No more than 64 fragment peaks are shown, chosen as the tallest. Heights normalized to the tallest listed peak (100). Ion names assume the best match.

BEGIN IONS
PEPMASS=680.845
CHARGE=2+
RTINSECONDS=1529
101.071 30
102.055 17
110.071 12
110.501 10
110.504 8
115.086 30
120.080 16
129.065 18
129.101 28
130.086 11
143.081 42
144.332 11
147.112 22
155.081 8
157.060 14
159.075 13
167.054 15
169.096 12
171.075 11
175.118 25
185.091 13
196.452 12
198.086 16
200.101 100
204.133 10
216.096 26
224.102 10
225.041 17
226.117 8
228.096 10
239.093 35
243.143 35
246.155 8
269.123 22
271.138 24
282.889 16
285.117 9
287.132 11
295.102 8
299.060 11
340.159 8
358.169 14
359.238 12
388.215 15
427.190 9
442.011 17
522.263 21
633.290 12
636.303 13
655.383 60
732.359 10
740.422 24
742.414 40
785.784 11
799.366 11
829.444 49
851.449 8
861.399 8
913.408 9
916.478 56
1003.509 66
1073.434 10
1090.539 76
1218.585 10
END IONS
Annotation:
y1: 175.118
y2: 246.155
y3: 359.238
y6: 655.383
y7: 742.414
y8: 829.444
y9: 916.478
y10: 1003.509
y11: 1090.539
b2: 143.081
b3: 200.101
b4: 271.138
b5: 358.169
b5-18: 340.159
b6-18: 427.190
a2: 115.086
a4: 243.143
int AG: 129.065
int AS: 159.075
int PA: 169.096
int SP: 185.091
int GAS-18: 198.086
int GAS: 216.096
int AGAS: 287.132
immonium Q: 101.071
Proposed peptide: AAGASSSSSPAQLAR
Conf.: near certain, 99%
Formula: C54H93N19O22
Intensity explained: 60%
Bond coverage: 11 of 14
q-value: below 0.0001
Order not fixed by the main ion series: P10-Q12

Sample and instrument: Sample species: Sparus aurata. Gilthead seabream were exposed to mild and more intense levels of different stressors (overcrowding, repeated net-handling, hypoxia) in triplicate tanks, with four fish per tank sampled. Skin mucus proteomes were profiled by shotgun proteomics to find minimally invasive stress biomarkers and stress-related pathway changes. Sample details: material: skin mucus; treatment: repeated net-handling. Peptides were generated by digestion with trypsin. Note that the instrument was Q Exactive.